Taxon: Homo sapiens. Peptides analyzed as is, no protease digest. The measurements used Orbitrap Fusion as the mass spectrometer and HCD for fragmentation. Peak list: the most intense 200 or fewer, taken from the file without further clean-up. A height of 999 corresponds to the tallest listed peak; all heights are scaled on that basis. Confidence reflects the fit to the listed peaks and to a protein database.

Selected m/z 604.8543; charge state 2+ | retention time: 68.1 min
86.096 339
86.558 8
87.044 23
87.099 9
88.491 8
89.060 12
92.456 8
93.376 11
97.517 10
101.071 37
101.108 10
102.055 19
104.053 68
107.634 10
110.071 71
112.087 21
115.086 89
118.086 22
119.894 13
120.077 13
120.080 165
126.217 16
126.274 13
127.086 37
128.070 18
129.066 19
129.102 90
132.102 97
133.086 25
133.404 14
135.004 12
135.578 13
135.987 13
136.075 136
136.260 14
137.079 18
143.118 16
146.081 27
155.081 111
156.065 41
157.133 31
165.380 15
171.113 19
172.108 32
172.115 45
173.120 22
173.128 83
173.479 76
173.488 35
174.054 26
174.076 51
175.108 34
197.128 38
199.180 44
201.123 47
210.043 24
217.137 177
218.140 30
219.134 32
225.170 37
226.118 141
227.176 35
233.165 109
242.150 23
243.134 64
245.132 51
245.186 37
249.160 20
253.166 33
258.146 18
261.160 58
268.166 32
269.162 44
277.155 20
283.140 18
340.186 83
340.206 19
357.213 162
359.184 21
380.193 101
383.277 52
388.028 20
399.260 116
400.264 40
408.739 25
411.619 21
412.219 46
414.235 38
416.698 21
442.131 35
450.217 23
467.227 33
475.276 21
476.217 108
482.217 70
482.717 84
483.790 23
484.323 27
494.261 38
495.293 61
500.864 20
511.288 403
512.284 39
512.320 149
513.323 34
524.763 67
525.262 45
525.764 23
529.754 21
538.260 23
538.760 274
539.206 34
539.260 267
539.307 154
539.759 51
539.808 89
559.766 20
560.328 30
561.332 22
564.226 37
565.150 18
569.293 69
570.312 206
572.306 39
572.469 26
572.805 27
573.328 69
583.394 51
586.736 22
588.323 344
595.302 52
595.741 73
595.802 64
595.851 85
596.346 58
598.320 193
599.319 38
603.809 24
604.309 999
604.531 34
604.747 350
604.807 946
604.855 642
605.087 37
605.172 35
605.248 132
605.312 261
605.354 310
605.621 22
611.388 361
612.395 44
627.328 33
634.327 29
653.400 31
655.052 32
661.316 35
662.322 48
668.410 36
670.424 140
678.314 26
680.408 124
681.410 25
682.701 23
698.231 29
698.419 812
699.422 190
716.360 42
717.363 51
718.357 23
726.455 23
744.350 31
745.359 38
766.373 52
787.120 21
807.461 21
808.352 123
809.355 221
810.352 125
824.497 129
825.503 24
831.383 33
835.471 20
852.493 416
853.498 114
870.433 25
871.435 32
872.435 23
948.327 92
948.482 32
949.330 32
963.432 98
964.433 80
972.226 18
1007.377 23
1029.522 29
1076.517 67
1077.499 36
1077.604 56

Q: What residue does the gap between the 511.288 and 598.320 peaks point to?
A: The match is serine (S): gap 87.032, residue mass 87.032.

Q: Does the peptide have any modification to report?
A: Nope.

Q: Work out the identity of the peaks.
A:
86.096	imm(L/I)
87.099	imm(L/I) iso1
101.071	imm(Q)
102.055	imm(E)
112.087	imm(R-NH3)
132.102	y1
242.150	y2-H2O
243.134	y2-NH3
253.166	b2-NH3
283.140	internal-GPQ
340.186	y3-NH3
357.213	y3
380.193	internal-PGPQ
383.277	b3
414.235	y4
475.276	b9²⁺
484.323	a4
494.261	y5-NH3
495.293	b4-NH3
511.288	y5
512.320	b4
513.323	b4 iso1
539.307	b10²⁺
539.808	b10²⁺ iso1
583.394	a5
595.851	precursor-H2O²⁺
598.320	y6
599.319	y6 iso1
604.855	precursor²⁺
611.388	b5
612.395	b5 iso1
670.424	a6
680.408	b6-H2O
681.410	b6-H2O iso1
698.419	b6
699.422	b6 iso1
824.497	a8
825.503	a8 iso1
835.471	b8-NH3
852.493	b8
853.498	b8 iso1
1077.604	b10

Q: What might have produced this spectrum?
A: RLLEVSPGPQL
Est. probability: 99%

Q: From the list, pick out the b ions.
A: b3, b4, b5, b6, b8, b9 and b10.